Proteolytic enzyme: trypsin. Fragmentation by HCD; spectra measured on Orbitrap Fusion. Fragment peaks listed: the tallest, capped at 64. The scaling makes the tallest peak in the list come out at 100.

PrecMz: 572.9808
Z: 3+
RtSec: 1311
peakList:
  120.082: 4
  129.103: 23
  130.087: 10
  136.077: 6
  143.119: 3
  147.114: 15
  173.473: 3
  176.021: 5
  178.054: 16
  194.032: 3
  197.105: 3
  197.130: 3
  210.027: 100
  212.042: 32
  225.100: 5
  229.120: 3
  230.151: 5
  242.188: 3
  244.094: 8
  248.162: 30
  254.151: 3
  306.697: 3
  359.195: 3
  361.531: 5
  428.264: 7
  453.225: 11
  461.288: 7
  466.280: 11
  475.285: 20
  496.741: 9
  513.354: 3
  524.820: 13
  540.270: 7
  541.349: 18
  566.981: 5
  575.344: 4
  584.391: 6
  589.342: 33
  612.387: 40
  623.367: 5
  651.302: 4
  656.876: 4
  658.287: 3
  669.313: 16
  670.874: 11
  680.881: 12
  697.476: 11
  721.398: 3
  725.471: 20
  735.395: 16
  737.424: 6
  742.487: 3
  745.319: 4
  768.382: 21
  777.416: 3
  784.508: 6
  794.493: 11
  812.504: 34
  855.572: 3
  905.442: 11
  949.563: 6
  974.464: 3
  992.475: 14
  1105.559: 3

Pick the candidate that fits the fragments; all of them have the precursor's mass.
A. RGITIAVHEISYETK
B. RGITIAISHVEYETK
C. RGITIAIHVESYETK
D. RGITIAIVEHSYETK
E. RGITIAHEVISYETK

It's B: RGITIAISHVEYETK.

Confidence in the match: confident, 99%
Annotation: 147.114 is y1; 248.162 is y2; 540.270 is y4; 669.313 is y5; 768.382 is y6; 905.442 is y7; 453.225 is y7^2; 992.475 is y8; 496.741 is y8^2; 1105.559 is y9; 428.264 is b4; 541.349 is b5; 612.387 is b6; 306.697 is b6^2; 725.471 is b7; 812.504 is b8; 949.563 is b9; 475.285 is b9^2; 524.820 is b10^2; 589.342 is b11^2; 670.874 is b12^2; 735.395 is b13^2; 129.103 is y1-H2O; 130.087 is y1-NH3; 230.151 is y2-H2O; 359.195 is y3-H2O; 651.302 is y5-H2O; 974.464 is y8-H2O; 197.105 is b2-NH3; 794.493 is b8-H2O; 466.280 is b9-H2O^2; 513.354 is a5; 584.391 is a6; 697.476 is a7; 784.508 is a8; 566.981 is p-H2O^3; 225.100 is int(SH); 229.120 is int(VE); 136.077 is Imm-Y